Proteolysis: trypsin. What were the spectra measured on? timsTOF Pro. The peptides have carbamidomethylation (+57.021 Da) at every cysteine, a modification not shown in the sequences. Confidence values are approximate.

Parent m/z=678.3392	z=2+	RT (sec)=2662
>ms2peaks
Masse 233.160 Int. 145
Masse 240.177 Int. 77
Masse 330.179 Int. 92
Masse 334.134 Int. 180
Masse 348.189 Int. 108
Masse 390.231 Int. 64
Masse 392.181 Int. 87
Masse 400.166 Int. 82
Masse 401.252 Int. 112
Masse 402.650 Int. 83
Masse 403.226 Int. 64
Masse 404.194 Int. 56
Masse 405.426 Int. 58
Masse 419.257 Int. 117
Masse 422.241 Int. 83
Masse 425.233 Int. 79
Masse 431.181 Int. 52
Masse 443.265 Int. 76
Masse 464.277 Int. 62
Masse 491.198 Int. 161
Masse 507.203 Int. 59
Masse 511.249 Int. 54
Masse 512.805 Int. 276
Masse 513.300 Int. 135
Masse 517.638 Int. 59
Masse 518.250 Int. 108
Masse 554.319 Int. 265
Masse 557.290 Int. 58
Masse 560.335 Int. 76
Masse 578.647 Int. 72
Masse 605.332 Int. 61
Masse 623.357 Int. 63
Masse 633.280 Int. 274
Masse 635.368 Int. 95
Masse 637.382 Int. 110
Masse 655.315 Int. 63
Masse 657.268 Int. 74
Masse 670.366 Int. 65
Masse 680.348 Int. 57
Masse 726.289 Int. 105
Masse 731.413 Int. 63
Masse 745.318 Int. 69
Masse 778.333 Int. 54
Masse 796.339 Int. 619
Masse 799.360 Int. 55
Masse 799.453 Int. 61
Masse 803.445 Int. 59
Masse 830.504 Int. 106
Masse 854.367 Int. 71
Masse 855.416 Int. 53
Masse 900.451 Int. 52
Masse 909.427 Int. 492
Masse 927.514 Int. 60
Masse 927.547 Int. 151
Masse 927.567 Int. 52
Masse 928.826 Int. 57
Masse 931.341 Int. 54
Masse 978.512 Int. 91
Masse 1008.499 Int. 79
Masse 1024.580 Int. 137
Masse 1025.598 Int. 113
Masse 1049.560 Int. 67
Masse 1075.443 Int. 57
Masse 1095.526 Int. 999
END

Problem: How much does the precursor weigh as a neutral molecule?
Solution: (m/z − 1.00728) × 2 = 1354.664 Da.

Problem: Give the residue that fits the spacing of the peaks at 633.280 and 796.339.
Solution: Peak-to-peak difference 163.059; matches tyrosine (Y), residue mass 163.063.

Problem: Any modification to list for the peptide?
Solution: No modification to report.

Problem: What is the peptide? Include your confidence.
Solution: FISVIYDDEVR
P(correct): 0.99
Could also be: n/a

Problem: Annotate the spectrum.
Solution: {"233.160": "a2", "330.179": "b3-H2O", "348.189": "b3", "392.181": "int. IYD", "403.226": "y3", "507.203": "int. IYDD", "518.250": "y4", "560.335": "b5", "633.280": "y5", "778.333": "y6-H2O", "796.339": "y6", "909.427": "y7", "1008.499": "y8", "1095.526": "y9"}

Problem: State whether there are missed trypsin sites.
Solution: It has none.